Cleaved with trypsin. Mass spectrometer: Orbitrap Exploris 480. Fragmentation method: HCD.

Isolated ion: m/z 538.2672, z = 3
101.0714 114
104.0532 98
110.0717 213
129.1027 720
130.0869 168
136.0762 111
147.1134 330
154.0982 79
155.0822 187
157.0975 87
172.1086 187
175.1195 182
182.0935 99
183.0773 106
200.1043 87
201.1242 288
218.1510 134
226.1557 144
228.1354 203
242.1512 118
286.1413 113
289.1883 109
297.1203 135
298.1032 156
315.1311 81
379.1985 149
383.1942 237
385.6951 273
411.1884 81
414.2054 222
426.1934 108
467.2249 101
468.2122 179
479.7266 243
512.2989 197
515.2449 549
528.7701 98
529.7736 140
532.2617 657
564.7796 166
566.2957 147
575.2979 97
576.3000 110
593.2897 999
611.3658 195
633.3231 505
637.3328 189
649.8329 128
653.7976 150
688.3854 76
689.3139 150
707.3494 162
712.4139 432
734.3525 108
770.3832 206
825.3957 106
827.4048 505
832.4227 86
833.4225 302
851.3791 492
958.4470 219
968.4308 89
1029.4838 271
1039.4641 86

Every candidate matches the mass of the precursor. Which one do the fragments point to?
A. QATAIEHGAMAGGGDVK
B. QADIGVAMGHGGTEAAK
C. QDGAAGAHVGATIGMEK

Candidate B. Matched b and y ions per candidate: 4 for A, 19 for B and 2 for C.

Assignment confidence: very high, 99%
Ion assignments:
593.29,y13(2+)
129.10,y1-H2O
532.26,prec-H2O(3+)
515.24,y11(2+)
633.32,y7
827.40,y9
147.11,y1
201.12,y2-NH3
385.70,y8(2+)
1029.48,y11
479.73,y10(2+)
414.21,y9(2+)
958.45,y10
110.07,immonium H
770.38,y8
228.14,int(GVA)
637.33,b7-H2O
172.11,a2
468.21,b5-NH3
130.09,y1-NH3
564.78,y12(2+)
707.35,y15(2+)
298.10,b3-NH3
653.80,b14-H2O(2+)
689.31,b15-H2O(2+)
566.30,b6-H2O
297.12,b3-H2O
218.15,y2
649.83,y14(2+)
101.07,a1
286.14,int(DIG)
576.30,y6
289.19,y3
734.35,y16-NH3(2+)
183.08,b2-NH3
825.40,b9-H2O
467.22,b5-H2O
182.09,b2-H2O
104.05,immonium M
200.10,b2
157.10,int(GV)
315.13,b3
411.19,b4-NH3